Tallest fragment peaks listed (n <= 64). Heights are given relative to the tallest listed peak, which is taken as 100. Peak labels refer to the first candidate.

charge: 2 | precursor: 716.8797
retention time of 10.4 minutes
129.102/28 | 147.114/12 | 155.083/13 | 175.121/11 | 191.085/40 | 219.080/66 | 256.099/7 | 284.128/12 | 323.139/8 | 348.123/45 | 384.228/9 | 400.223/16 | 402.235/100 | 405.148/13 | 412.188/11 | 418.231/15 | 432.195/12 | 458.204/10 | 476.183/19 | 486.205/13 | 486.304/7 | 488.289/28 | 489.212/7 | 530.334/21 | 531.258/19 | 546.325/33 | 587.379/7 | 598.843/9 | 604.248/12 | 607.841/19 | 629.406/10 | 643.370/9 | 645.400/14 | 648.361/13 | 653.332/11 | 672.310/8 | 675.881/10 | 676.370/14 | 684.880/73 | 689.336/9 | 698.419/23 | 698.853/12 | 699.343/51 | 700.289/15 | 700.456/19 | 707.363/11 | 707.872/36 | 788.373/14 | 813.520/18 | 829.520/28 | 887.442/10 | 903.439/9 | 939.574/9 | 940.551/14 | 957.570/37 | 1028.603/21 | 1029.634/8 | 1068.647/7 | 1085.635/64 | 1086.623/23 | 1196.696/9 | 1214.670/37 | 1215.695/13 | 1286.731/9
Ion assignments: y1 at 147.114, y4 at 418.231, y5 at 546.325, y6 at 645.400, y8 at 829.520, y9 at 957.570, y10 at 1028.603, y11 at 1085.635, y12 at 1214.670, y12(2+) at 607.841, y13(2+) at 643.370, b2 at 219.080, b3 at 348.123, b4 at 405.148, b5 at 476.183, b6 at 604.248, b8 at 788.373, b9 at 887.442, y1-H2O at 129.102, y4-H2O at 400.223, y7-H2O at 698.419, y9-H2O at 939.574, y9-NH3 at 940.551, y12-H2O(2+) at 598.843, b2-CH4SO at 155.083, b3-CH4SO at 284.128, b7-CH4SO at 653.332, b7-NH3 at 700.289, a2 at 191.085, prec-CH4SO(2+) at 684.880, prec-H2O(2+) at 707.872, internal AQLA at 384.228
Candidate: M[Oxidation]AEGAQLAVKP[Oxidation]SAK
ID confidence: 65%

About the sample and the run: Species in the dataset: Nitratidesulfovibrio vulgaris str. Hildenborough and Methanococcus maripaludis S2. Protein cleavage by trypsin. Instrument used: Orbitrap Exploris 480. Fragmentation used: HCD.